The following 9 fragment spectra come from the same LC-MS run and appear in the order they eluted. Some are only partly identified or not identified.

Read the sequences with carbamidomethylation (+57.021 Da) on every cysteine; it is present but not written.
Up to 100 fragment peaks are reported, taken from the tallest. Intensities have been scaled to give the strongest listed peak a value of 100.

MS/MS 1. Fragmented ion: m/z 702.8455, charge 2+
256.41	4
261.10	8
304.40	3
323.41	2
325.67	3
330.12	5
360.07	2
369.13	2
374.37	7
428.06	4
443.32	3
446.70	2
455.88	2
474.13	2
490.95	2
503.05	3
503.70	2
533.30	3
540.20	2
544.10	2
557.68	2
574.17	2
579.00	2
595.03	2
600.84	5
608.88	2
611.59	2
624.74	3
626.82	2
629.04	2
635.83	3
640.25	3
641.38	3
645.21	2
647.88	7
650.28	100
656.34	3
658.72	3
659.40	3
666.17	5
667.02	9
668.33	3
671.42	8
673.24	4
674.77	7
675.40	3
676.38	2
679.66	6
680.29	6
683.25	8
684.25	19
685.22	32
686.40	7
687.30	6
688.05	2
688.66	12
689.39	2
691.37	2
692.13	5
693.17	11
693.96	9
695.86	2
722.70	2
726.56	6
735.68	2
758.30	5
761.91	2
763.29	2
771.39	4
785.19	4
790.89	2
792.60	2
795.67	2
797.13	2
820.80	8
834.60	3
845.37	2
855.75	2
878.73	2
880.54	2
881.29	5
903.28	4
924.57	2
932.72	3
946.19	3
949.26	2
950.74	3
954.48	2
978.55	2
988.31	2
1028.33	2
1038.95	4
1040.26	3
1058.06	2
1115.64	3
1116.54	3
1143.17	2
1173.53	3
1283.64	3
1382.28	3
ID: unassigned

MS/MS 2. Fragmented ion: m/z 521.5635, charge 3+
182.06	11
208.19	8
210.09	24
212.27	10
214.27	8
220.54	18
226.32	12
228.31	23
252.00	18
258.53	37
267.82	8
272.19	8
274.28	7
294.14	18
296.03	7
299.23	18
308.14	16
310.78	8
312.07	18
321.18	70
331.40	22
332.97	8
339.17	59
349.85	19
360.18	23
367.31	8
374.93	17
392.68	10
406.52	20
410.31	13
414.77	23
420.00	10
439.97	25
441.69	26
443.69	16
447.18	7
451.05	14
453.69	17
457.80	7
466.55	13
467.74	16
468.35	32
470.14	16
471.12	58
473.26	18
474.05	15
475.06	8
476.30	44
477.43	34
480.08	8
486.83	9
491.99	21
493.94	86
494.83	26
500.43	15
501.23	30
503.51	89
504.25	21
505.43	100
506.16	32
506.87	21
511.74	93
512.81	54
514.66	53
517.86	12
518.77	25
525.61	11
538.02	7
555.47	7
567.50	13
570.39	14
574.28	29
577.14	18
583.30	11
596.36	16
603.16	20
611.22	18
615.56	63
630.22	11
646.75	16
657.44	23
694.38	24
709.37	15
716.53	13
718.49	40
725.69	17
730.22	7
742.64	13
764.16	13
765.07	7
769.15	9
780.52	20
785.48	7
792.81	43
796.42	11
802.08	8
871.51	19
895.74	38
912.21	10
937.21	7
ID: not identified

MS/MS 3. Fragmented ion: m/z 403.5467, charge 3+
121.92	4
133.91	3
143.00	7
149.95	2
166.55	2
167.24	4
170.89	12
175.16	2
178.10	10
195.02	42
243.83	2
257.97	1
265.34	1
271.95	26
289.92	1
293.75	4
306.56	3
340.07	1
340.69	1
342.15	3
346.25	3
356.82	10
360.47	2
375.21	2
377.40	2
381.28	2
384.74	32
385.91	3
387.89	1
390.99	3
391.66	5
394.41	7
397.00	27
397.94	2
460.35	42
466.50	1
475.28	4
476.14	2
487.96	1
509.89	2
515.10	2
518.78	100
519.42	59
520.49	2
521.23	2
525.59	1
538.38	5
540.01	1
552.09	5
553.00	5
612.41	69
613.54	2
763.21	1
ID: ECIGHPLQVR
Confidence in the match: 45%
Annotation: 612.41 -> y5, 271.95 -> b2-H2O, 460.35 -> y8++ or b4, 613.54 -> y5 13C

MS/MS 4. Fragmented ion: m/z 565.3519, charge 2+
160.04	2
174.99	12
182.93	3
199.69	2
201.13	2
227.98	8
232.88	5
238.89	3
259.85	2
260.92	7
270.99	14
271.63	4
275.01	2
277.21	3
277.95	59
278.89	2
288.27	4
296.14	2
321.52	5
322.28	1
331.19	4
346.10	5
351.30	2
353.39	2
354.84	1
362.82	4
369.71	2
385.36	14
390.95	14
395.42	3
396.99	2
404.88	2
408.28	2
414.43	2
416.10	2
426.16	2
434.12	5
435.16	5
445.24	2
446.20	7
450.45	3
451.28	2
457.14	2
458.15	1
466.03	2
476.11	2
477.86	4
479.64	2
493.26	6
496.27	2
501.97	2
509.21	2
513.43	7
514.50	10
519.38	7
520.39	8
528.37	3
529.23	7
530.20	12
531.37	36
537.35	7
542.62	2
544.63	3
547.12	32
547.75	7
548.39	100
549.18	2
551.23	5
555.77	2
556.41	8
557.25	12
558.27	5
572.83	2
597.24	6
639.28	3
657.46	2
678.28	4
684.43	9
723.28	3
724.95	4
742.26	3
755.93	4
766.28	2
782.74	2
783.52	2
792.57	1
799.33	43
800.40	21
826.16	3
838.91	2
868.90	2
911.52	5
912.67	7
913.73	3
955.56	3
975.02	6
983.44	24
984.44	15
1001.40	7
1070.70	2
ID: unassigned

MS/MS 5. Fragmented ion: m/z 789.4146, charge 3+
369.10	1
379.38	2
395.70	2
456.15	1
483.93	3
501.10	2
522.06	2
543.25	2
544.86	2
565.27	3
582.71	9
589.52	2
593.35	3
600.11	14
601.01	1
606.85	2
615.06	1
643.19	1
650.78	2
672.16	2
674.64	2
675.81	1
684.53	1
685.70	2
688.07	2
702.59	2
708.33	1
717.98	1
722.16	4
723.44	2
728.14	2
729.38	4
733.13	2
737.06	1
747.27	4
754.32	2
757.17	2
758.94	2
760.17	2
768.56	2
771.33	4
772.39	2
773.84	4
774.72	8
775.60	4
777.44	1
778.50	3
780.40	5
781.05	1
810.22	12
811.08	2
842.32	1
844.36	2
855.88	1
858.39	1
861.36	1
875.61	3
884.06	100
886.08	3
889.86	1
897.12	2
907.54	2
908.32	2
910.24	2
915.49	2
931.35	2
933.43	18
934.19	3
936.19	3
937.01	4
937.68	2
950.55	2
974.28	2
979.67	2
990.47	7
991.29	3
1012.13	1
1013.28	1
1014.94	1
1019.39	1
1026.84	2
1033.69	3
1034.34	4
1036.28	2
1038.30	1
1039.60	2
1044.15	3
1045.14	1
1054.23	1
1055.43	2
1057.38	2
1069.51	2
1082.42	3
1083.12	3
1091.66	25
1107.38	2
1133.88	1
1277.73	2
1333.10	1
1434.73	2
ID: none found

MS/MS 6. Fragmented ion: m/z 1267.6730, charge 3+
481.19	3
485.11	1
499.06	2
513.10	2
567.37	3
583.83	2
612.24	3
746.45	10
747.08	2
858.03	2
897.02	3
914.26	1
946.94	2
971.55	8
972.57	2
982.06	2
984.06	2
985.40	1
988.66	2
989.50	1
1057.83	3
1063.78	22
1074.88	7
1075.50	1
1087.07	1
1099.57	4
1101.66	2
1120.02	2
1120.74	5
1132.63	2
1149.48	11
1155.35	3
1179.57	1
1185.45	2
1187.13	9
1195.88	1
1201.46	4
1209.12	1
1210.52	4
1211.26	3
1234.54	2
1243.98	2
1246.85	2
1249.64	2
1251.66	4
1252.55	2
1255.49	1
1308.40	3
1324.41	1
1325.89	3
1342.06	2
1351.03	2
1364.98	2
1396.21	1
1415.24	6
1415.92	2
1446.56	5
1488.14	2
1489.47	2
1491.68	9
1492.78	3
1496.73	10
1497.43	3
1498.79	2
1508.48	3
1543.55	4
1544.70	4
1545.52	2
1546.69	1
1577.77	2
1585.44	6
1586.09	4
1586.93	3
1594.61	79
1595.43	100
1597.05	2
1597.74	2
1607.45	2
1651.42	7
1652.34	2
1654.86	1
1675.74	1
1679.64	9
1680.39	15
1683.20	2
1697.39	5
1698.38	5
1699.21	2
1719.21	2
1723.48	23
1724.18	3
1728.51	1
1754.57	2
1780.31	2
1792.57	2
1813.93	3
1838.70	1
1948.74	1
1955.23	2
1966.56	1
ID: not identified

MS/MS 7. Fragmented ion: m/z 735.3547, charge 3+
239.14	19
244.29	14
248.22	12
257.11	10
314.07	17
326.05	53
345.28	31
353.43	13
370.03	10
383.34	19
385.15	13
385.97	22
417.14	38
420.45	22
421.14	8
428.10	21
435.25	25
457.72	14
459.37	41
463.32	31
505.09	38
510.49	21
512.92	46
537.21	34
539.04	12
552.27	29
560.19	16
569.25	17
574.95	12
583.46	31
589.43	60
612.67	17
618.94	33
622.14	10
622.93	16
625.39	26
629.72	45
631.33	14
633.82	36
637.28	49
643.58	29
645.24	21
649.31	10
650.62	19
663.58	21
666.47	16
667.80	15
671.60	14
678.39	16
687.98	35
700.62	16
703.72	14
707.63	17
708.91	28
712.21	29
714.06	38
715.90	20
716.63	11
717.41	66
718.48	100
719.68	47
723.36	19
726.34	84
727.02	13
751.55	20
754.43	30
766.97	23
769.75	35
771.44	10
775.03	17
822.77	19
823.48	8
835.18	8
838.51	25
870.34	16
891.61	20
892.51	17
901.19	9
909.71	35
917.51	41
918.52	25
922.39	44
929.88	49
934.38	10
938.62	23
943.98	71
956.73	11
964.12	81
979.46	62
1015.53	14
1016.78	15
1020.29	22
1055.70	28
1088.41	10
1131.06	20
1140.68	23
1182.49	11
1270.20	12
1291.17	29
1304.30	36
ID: none found

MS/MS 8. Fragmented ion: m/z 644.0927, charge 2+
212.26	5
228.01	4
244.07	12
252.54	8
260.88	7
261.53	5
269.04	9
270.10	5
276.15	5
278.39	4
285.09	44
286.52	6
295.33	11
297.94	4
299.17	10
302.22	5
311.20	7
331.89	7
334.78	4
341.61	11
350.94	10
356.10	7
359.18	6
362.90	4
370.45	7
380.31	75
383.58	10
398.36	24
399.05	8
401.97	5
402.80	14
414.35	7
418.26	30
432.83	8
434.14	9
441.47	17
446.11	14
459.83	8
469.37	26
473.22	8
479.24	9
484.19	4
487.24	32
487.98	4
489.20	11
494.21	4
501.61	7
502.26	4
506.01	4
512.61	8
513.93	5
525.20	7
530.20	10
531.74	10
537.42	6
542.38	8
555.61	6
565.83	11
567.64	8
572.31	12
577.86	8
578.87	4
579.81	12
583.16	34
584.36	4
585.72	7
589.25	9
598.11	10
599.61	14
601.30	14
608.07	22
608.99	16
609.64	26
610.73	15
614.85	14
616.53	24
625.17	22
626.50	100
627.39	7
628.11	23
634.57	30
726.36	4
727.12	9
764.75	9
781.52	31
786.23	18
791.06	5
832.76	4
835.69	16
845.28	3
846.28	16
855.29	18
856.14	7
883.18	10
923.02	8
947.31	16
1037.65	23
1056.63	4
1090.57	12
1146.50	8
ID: not identified

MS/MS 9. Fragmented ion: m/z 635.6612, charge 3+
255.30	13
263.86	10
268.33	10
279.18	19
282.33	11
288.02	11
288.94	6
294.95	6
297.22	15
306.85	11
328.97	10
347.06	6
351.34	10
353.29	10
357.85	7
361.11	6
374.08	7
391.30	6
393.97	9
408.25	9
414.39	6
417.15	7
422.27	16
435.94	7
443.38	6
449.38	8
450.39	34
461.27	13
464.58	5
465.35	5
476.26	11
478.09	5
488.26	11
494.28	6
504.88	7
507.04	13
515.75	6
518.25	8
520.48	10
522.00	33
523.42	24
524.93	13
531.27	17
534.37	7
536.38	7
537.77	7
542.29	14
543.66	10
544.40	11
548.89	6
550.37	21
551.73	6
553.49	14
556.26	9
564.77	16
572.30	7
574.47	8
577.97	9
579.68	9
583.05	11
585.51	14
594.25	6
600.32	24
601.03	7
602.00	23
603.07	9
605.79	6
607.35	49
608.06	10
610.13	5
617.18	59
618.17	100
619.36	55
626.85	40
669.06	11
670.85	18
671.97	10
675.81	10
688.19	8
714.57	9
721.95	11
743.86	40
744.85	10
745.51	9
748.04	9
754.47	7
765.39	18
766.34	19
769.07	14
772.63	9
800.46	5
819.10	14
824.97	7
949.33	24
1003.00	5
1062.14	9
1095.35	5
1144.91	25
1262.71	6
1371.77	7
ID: GGEYDNEALIAEILELR
Confidence in the match: 60%
Annotation: 288.02 -> y2, 417.15 -> y3, 772.63 -> y6, 422.27 -> y7++, 522.00 -> b5, 765.39 -> b7, 949.33 -> b9, 688.19 -> b13++, 754.47 -> y6-H2O, 618.17 -> b6-H2O, 800.46 -> b15-H2O++

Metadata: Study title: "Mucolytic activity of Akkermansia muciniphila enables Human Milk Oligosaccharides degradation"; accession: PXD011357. The biological material was derived from Akkermansia muciniphila ATCC BAA-835. The study asks whether Akkermansia muciniphila can grow on human milk and degrade human milk oligosaccharides using its mucin-degrading enzymes. Label-free proteomics compared cells grown in basal medium with purified mucin (15 h) against cells grown with 10% human milk (48 h), with 4 biological replicates each and each gel lane cut into three slices. The sample was digested using trypsin. The mass spectrometer used was LTQ Orbitrap, with CID as the fragmentation method. Fragment m/z values are accurate only to about 0.5.